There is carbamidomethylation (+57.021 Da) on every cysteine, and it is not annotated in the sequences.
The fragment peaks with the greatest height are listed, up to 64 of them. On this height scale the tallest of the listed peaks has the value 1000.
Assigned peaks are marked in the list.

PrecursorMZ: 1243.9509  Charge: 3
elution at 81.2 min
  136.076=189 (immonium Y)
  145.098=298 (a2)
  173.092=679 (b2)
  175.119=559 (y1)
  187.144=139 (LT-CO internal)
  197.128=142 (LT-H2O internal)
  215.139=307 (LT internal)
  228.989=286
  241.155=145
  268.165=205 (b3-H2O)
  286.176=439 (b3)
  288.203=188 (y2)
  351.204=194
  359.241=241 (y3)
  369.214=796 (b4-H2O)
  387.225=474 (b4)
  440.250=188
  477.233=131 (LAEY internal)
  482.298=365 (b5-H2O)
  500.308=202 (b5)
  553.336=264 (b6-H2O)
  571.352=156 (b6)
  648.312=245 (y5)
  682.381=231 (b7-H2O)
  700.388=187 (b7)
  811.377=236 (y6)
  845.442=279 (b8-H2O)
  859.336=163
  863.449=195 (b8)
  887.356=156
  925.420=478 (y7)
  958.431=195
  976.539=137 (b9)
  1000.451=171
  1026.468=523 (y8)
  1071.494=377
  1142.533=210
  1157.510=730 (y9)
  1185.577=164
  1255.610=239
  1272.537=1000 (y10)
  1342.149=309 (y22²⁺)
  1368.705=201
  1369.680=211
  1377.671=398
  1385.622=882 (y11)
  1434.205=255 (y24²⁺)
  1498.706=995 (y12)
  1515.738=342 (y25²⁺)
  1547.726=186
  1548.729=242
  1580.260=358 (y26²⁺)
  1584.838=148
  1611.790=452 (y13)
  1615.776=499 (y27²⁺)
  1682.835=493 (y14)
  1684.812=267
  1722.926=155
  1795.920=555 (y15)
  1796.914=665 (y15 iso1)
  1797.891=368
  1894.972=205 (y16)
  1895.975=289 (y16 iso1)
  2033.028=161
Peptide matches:
#1 TALTLAEYLAFEQ[Deamidated]DMHVLAILIDMTNYCEALR | 75%

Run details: The protein sample was treated with trypsin for digestion. Instrument: Orbitrap Exploris 480; fragmentation: HCD.